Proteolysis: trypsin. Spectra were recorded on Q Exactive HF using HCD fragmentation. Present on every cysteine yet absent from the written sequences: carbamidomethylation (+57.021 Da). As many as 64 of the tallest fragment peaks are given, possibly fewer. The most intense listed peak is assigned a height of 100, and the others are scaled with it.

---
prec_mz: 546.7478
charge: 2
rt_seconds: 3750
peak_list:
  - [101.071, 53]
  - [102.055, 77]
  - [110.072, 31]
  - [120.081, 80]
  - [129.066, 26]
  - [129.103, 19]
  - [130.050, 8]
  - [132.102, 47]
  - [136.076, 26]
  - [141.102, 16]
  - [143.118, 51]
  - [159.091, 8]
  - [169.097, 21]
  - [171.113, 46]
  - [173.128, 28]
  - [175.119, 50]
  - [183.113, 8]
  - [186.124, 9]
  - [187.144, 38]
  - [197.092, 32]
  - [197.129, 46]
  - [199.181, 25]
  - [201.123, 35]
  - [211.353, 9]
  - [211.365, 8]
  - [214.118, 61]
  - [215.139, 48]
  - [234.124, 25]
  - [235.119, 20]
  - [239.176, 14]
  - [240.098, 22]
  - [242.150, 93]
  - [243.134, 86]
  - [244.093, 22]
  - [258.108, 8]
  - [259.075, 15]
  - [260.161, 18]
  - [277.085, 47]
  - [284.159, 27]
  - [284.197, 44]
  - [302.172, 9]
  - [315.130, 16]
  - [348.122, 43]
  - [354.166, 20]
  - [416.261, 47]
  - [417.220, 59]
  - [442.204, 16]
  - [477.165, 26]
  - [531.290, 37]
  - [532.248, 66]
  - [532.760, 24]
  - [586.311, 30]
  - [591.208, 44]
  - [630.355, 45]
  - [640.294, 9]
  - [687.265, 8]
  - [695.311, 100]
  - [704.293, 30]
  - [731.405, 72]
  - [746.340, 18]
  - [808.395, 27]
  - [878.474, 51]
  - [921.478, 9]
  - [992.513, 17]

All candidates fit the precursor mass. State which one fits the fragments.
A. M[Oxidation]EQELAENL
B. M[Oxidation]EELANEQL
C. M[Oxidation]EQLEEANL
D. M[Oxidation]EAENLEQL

Candidate D. A count of matched b and y ions gives 2 for A, 4 for B, 2 for C and 7 for D.

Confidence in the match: confident, 99%
Fragment annotation: y1 132.102, y2 260.161, b2 277.085, b3 348.122, b4 477.165, b5 591.208, b6 704.293, y2-18 242.150, y2-17 243.134, b2-18 259.075, b6-64 640.294, b6-17 687.265, immonium Q 101.071, immonium E 102.055